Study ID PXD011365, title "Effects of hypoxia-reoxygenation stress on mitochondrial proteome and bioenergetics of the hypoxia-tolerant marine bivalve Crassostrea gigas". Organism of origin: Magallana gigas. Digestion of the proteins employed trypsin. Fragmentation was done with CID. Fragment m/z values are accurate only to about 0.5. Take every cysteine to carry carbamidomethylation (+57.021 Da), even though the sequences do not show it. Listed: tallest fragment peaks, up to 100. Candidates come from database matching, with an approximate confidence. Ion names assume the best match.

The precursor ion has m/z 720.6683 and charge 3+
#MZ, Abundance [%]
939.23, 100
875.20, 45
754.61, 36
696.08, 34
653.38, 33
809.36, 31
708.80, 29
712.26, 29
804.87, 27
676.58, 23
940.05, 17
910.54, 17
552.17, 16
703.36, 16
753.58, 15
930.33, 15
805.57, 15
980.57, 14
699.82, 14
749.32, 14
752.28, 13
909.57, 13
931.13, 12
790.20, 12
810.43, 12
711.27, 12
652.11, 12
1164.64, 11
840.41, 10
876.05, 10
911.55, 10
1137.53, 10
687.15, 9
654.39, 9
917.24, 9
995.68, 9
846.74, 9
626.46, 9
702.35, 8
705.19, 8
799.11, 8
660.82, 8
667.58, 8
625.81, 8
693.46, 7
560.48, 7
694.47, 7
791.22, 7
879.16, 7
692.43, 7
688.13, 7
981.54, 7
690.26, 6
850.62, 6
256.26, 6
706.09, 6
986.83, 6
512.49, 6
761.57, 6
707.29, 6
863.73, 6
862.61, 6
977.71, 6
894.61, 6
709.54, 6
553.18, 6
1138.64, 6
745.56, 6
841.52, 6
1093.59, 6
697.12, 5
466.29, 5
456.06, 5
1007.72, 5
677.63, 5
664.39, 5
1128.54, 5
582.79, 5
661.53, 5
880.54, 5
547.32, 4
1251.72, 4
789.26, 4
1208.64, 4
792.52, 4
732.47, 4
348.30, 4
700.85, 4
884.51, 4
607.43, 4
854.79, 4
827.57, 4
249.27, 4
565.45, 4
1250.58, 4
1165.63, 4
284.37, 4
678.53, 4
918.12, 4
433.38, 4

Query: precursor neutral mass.
M = (m/z − 1.00728) × 3 = 2158.983 Da.

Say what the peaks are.
y4 552.17, y5 653.38, y6 752.28, y7 809.36, y8 910.54, y12^2+ 660.82, y14^2+ 799.11, b7 711.27, b8 840.41, b11 1137.53, b12 1250.58, b13^2+ 676.58, b15^2+ 754.61, b16^2+ 804.87, b14-H2O^2+ 696.08, y4 isotope 553.18, y5 isotope 654.39, y7 isotope 810.43, b8 isotope 841.52, y8 isotope 911.55, b11 isotope 1138.64

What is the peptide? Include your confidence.
1. STGGNFFEPTVLTGVTDDM[Oxidation]R (high)

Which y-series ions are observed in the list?
y4, y5, y6, y7, y8, y12 and y14.

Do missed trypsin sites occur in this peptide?
No.

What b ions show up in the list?
b7, b8, b11, b12, b13, b15 and b16.

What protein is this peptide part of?
Succinate-semialdehyde dehydrogenase (A0A8W8LQC3), residues 400 to 419.